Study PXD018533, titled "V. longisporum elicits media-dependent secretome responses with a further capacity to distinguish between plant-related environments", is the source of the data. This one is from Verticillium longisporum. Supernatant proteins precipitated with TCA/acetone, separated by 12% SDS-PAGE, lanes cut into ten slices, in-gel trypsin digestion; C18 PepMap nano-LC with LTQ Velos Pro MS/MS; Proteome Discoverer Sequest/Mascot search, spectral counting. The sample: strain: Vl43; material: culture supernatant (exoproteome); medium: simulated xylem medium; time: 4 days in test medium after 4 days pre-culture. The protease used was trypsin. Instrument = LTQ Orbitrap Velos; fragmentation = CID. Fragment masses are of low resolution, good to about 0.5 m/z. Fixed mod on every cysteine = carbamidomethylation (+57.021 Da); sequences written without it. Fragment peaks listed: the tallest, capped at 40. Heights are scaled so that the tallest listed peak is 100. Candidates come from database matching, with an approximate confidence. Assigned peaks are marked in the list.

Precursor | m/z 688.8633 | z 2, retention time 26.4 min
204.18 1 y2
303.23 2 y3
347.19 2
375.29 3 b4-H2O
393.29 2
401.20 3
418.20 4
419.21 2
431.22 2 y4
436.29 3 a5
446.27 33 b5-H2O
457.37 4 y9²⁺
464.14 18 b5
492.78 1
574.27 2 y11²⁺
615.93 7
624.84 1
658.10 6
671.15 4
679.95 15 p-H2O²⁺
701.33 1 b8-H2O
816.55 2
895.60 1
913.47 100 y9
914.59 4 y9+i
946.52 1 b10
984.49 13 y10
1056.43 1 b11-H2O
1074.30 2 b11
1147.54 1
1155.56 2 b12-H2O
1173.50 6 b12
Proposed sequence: AGTYAPSANIQVGK
Conf.: confident
Formula: C60H97N17O20 | Calculated monoisotopic mass: 1375.7096 Da | Mass error: +1.8 ppm | Backbone bonds with an ion: 6 of 13 | Neutral mass: 1375.712 Da | Order not shown by the fragments: A1-T3, P6-I10, G13-K14